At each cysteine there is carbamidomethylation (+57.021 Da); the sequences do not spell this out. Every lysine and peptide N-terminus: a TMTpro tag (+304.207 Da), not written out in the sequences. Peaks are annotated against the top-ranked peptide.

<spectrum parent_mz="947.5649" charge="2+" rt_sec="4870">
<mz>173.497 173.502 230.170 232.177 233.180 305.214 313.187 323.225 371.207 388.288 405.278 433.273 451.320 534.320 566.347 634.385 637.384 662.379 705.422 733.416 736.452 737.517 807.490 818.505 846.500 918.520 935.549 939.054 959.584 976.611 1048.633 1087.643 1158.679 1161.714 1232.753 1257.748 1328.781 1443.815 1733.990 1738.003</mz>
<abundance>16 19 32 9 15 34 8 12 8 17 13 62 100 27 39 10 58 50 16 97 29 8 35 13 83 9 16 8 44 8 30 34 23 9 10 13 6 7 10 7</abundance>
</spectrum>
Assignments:
305.214,whole tag
313.187,internal QAI
405.278,a1
433.273,b1
451.320,y1
534.320,b2
566.347,y2
634.385,a3
637.384,y3
662.379,b3
705.422,a4
733.416,b4
736.452,y4
807.490,y5
818.505,a5
846.500,b5
918.520,y6-17
935.549,y6
939.054,precursor-17^2+
959.584,b6
1048.633,y7
1087.643,b7
1158.679,b8
1161.714,y8
1232.753,y9
1257.748,b9
1328.781,b10
1443.815,b11
Leading candidate: QTQAILQAVADK, 99%
Modified residues: only the fixed ones
Theoretical neutral mass: 1893.1181 Da
Precursor error: -1.5 ppm
Matched intensity: 85%
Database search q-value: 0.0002
Protein: A-kinase anchor protein 12 (Akap12, Q5QD51)
Organism: Rattus norvegicus
Residues the ladder does not order: none

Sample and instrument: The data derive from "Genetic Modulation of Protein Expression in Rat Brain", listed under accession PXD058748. Material from Rattus norvegicus was analysed. Recorded for this sample: material: whole brain. The protease used was trypsin. Mass spectrometer: Orbitrap Fusion. Fragmentation method: HCD.